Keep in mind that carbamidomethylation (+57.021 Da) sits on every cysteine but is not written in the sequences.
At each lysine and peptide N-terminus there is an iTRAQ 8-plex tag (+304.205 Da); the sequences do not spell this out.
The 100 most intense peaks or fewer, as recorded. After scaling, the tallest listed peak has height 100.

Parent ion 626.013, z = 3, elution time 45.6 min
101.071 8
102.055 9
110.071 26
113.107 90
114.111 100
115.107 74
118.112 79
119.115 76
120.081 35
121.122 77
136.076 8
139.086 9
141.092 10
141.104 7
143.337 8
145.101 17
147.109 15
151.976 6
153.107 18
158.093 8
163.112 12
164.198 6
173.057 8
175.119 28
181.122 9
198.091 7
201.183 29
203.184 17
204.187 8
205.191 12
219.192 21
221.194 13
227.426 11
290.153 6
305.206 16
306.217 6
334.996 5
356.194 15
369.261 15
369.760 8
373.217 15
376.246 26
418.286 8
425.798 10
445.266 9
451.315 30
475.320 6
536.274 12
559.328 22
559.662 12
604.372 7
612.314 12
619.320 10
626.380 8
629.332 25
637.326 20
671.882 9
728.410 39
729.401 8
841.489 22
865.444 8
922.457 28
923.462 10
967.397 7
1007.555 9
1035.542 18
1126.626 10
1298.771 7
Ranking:
1. ACTIDGLLVQQPTR (prob. 99%)
Modified residues: only the fixed ones | Molecular formula: C73[13C]7H138N23[15N]O25S | Theoretical neutral mass: 1875.0191 Da | Explained intensity: 60% | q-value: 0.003 | Precursor neutral mass: 1875.017 Da | Cleavage: one end was not made by the enzyme | Residues the ladder does not order: P12-T13
Explained peaks: 101.071 Q immonium; 113.107 reporter; 114.111 reporter; 115.107 reporter; 118.112 reporter; 119.115 reporter; 121.122 reporter; 158.093 y1-NH3+; 175.119 y1+; 356.194 y3-NH3+; 373.217 y3+; 376.246 b1+; 536.274 b2+; 612.314 y5-NH3+; 619.320 b3-H2O+; 629.332 y5+; 637.326 b3+; 728.410 y6+; 841.489 y7+; 865.444 b5+; 922.457 b6+; 923.462 b6+ 13C; 1035.542 b7+; 1126.626 y10+

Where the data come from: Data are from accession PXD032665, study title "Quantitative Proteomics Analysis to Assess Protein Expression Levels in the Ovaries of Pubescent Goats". The sample under study is from Capra hircus. Sample details: strain: Anhui white goat; material: ovary; itraq mix: prepubertal and pubertal ovaries. Peptides were generated by digestion with trypsin. Data acquired on Q Exactive HF.